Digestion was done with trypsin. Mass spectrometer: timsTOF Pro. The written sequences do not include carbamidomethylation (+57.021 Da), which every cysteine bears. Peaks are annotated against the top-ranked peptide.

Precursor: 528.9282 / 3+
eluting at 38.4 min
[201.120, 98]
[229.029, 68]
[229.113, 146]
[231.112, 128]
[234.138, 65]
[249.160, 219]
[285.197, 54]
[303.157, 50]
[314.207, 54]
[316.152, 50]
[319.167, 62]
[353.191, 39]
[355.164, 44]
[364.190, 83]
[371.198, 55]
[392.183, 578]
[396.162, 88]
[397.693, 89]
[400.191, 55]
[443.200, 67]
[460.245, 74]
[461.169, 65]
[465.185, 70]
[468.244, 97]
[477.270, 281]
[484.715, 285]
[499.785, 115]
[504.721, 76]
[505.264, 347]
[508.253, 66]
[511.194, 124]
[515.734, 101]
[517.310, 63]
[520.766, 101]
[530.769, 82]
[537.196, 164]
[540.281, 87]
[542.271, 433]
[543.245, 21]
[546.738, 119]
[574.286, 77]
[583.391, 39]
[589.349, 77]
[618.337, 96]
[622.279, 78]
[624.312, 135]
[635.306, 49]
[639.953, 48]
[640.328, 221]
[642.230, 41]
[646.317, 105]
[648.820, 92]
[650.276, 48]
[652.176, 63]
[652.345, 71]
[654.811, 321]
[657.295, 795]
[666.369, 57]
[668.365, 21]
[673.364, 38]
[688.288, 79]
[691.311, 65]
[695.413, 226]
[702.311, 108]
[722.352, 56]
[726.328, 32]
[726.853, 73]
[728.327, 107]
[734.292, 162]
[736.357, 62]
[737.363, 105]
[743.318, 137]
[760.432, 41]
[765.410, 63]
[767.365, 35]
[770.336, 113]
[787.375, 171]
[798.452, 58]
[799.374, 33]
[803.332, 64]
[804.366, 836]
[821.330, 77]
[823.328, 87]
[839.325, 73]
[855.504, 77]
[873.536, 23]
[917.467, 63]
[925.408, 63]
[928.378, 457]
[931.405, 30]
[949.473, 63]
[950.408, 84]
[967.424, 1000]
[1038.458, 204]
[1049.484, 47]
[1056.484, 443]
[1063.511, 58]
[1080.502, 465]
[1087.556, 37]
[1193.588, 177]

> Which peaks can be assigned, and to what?
371.198,y3
542.271,y5
657.295,y6
804.366,y7
967.424,y8
1080.502,y9
1193.588,y10
654.811,y11²⁺
736.357,y12²⁺
392.183,b3
505.264,b4
353.191,y3-H2O
950.408,y8-NH3
249.160,a2
364.190,a3
477.270,a4
396.162,int. GNHS

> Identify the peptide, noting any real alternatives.
IYDLIYFDGNHSK - firm

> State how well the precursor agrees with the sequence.
The calculated m/z comes out at 528.9279, for an error of +0.5 ppm.